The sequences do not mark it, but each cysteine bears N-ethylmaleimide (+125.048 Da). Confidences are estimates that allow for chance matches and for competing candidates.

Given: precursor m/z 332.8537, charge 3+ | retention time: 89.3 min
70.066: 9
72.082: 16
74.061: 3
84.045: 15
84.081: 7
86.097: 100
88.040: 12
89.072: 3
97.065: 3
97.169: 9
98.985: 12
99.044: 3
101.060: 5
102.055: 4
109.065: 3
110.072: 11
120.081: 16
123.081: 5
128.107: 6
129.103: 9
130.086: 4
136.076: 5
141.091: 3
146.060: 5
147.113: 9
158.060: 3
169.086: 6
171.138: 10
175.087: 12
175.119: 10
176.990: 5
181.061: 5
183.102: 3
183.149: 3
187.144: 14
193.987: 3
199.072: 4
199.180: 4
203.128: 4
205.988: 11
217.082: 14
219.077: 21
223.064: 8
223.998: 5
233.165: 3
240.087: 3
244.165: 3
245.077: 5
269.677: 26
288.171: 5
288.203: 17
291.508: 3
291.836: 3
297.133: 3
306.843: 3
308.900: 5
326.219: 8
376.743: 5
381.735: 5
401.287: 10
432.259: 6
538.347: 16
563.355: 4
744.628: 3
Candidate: DETIHILR (prob. 0.99)
PTMs: none
Elemental formula: C43H73N13O14
Calculated mass: 995.5400 Da
Precursor mass error: -0.7 ppm
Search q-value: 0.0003
Protein: tRNA (cytosine(34)-C(5))-methyltransferase (Nsun2, Q9W4M9)
Species: Drosophila melanogaster
Stretches of unproven order: D1-E2
Peak identities: 74.061 = imm(T) | 84.045 = imm(E-H2O) | 86.097 = imm(L/I) | 88.040 = a1 | 102.055 = imm(E) | 110.072 = imm(H) | 175.119 = y1 | 217.082 = a2 | 245.077 = b2 | 269.677 = y4²⁺ | 288.203 = y2 | 326.219 = y5²⁺ | 376.743 = y6²⁺ | 401.287 = y3 | 432.259 = y7-H2O²⁺ | 538.347 = y4

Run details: organism=Drosophila melanogaster. Recorded for this sample: strain: S2R+; material: cells; genotype: control knockdown (lacZ dsRNA). The proteins had been digested by trypsin. Spectra were acquired by HCD fragmentation; the instrument was Q Exactive Plus.